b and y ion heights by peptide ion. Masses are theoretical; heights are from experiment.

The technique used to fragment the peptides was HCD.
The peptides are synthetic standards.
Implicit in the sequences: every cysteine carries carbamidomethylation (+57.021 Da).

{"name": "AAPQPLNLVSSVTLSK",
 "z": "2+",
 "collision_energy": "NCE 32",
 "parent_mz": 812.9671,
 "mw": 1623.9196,
 "peaks": [[1257.741,100,"y12"],[741.930,34,"y14++"],[629.374,26,"y12++"],[721.409,24,"y7"],[820.477,18,"y8"],[1047.604,16,"y10"],[234.145,11,"y2"],[368.193,9,"b4"],[448.277,9,"y4"],[634.377,8,"y6"],[933.562,7,"y9"],[147.113,6,"y1"],[1160.688,5,"y11"],[347.229,4,"y3"],[240.134,4,"b3"],[693.404,4,"y13++"],[547.345,3,"y5"],[777.448,3,"y15++"],[1385.800,2,"y13"],[143.081,2,"b2"],[465.246,2,"b5"]]}

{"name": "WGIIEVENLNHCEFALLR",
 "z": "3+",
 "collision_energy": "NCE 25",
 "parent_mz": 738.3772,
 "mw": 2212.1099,
 "peaks": [[928.970,100,"y15++"],[872.428,86,"y14++"],[244.108,57,"b2"],[1014.023,46,"y17++"],[807.906,44,"y13++"],[357.192,40,"b3"],[985.512,30,"y16++"],[758.372,22,"y12++"],[693.851,11,"y11++"],[175.119,8,"y1"],[470.276,7,"b4"],[599.319,6,"b5"],[908.466,6,"y7"],[1159.568,6,"y9"],[698.387,5,"b6"],[288.203,4,"y2"]]}

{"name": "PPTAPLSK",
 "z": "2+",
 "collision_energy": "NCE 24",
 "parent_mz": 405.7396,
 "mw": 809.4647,
 "peaks": [[357.213,100,"y7++"],[713.419,78,"y7"],[147.113,21,"y1"],[616.366,18,"y6"],[234.145,16,"y2"],[444.282,14,"y4"],[577.334,13,"b6"],[664.366,10,"b7"],[367.198,9,"b4"],[515.319,7,"y5"],[195.113,4,"b2"],[296.160,3,"b3"],[464.250,2,"b5"]]}

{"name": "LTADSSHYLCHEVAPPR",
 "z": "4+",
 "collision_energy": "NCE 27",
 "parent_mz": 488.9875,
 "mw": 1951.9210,
 "peaks": [[580.270,100,"y15+++"],[613.953,89,"y16+++"],[539.330,27,"y5"],[440.262,19,"y4"],[556.591,17,"y14+++"],[215.139,16,"b2"],[518.249,15,"y13+++"],[668.373,15,"y6"],[483.235,15,"y8++"],[834.383,13,"y14++"],[369.224,12,"y3"],[621.308,9,"y10++"],[403.219,7,"y7++"],[689.838,7,"y11++"],[776.870,6,"y13++"],[539.777,6,"y9++"],[733.354,5,"y12++"],[460.228,3,"y11+++"],[575.267,3,"b6"],[805.432,2,"y7"],[175.119,2,"y1"],[185.116,1,"y3++"],[272.172,1,"y2"],[869.902,1,"y15++"],[965.462,1,"y8"],[875.389,1,"b8"],[1078.546,1,"y9"]]}

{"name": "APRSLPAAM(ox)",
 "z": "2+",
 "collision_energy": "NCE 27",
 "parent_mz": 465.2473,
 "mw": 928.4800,
 "peaks": [[764.441,100,"b8"],[166.053,90,"y1"],[693.404,67,"b7"],[237.090,48,"y2"],[525.314,33,"b5"],[405.180,24,"y4"],[382.724,13,"b8++"],[347.206,7,"b7++"],[311.687,5,"b6++"],[622.367,4,"b6"],[308.127,3,"y3"],[412.230,2,"b4"],[429.729,2,"y8++"],[169.097,2,"b2"],[325.198,1,"b3"],[761.397,1,"y7"],[858.450,1,"y8"],[518.264,1,"y5"]]}

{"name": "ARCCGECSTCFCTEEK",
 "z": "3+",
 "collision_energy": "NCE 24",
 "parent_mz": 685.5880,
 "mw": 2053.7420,
 "peaks": [[973.375,100,"y7"],[813.345,89,"y6"],[734.271,75,"b6"],[666.276,56,"y5"],[1074.423,45,"y8"],[447.654,40,"b7++"],[894.302,36,"b7"],[1161.455,33,"y9"],[367.639,31,"b6++"],[487.191,28,"y7++"],[537.715,22,"y8++"],[981.334,22,"b8"],[506.246,20,"y4"],[1082.381,20,"b9"],[491.170,20,"b8++"],[661.247,19,"y10++"],[276.155,17,"y2"],[605.228,14,"b5"],[1321.486,14,"y10"],[548.207,13,"b4"],[541.694,13,"b9++"],[621.710,11,"b10++"],[405.198,10,"y3"],[407.176,9,"y6++"],[147.113,9,"y1"],[695.244,9,"b11++"],[581.231,9,"y9++"],[1242.412,6,"b10"],[228.146,6,"b2"],[775.259,6,"b12++"],[388.176,5,"b3"],[954.826,5,"b15++"],[333.642,5,"y5++"],[890.304,4,"b14++"],[914.309,4,"y14++"],[754.279,3,"y12++"],[303.118,2,"b5++"]]}

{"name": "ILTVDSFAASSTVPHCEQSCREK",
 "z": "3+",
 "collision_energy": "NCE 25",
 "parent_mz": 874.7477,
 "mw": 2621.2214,
 "peaks": [[1198.534,100,"y21++"],[1098.476,70,"y19++"],[888.394,48,"y15++"],[227.175,40,"b2"],[923.912,39,"y16++"],[997.446,38,"y17++"],[852.875,38,"y14++"],[1040.962,26,"y18++"],[1148.010,26,"y20++"],[328.223,21,"b3"],[665.785,17,"y10++"],[809.359,14,"y13++"],[715.319,9,"y11++"]]}

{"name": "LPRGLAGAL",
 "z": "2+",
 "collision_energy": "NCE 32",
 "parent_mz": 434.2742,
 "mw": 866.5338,
 "peaks": [[665.409,100,"b7"],[736.446,75,"b8"],[132.102,75,"y1"],[754.457,27,"y8"],[203.139,23,"y2"],[608.388,22,"b6"],[537.351,8,"b5"],[367.245,6,"b3"],[424.267,5,"b4"],[657.404,5,"y7"],[260.160,4,"y3"]]}

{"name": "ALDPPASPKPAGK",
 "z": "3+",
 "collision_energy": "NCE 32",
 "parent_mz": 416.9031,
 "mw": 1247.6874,
 "peaks": [[475.277,100,"y10++"],[852.494,52,"y9"],[426.751,38,"y9++"],[185.128,29,"b2"],[147.113,20,"y1"],[372.224,16,"y4"],[597.372,14,"y6"],[684.404,12,"y7"],[755.441,12,"y8"],[204.134,9,"y2"],[300.155,6,"b3"],[532.790,5,"y11++"]]}

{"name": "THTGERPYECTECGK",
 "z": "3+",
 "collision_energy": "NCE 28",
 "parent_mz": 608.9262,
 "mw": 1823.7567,
 "peaks": [[793.832,100,"y13++"],[239.114,53,"b2"],[743.308,24,"y12++"],[364.165,16,"y3"],[493.208,12,"y4"],[204.134,11,"y2"],[147.113,6,"y1"],[594.255,5,"y5"],[340.162,4,"b3"],[572.226,3,"y9++"],[731.307,3,"b12++"],[754.286,3,"y6"],[839.833,2,"b14++"],[1143.445,2,"y9"],[714.798,2,"y11++"],[341.667,2,"b6++"],[650.276,2,"y10++"],[811.322,2,"b13++"]]}

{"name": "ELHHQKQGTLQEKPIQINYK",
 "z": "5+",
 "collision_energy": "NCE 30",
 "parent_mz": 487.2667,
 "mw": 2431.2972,
 "peaks": [[537.303,100,"y4"],[424.219,83,"y3"],[875.499,78,"y7"],[310.176,63,"y2"],[147.113,51,"y1"],[589.988,34,"b15+++"],[530.270,28,"b9++"],[438.253,26,"y7++"],[715.363,25,"b12++"],[586.812,25,"b10++"],[665.362,23,"y5"],[380.193,21,"b3"],[566.822,19,"y9++"],[630.851,19,"y10++"],[517.252,16,"b4"],[552.294,16,"b14+++"],[502.300,15,"y8++"],[645.310,13,"b5"],[434.230,13,"b11+++"],[687.393,13,"y11++"],[243.134,12,"b2"],[650.841,10,"b11++"],[387.206,10,"b6++"],[778.446,9,"y6"],[479.746,9,"b8++"],[269.155,8,"y4++"],[391.544,7,"b10+++"]]}

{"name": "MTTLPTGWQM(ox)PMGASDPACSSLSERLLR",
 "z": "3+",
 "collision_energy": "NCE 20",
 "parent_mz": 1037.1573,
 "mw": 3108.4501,
 "peaks": [[1332.122,100,"y24++"],[888.428,61,"b8"],[447.227,36,"b4"],[334.143,34,"b3"],[1233.072,32,"y22++"],[694.869,30,"y12++"],[973.975,30,"y18++"],[1016.487,29,"b9"],[1111.522,16,"y20++"],[233.095,14,"b2"],[1047.492,13,"y19++"],[1388.731,10,"y12"],[1204.561,10,"y21++"],[175.119,7,"y1"],[1283.596,6,"y23++"],[859.928,6,"y16++"],[1163.522,5,"b10"],[752.383,4,"y13++"],[795.899,3,"y14++"],[702.349,3,"b7"],[831.417,3,"y15++"]]}

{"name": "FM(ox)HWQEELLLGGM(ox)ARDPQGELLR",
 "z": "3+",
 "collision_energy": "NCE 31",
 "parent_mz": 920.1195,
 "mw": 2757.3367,
 "peaks": [[812.462,100,"y7"],[1071.055,42,"y19++"],[432.170,34,"b3"],[1007.025,28,"y18++"],[708.357,23,"y13++"],[1232.624,20,"y21++"],[175.119,19,"y1"],[821.441,17,"y15++"],[618.249,12,"b4"],[401.287,12,"y3"],[1117.477,11,"b8"],[764.899,9,"y14++"],[295.111,8,"b2"]]}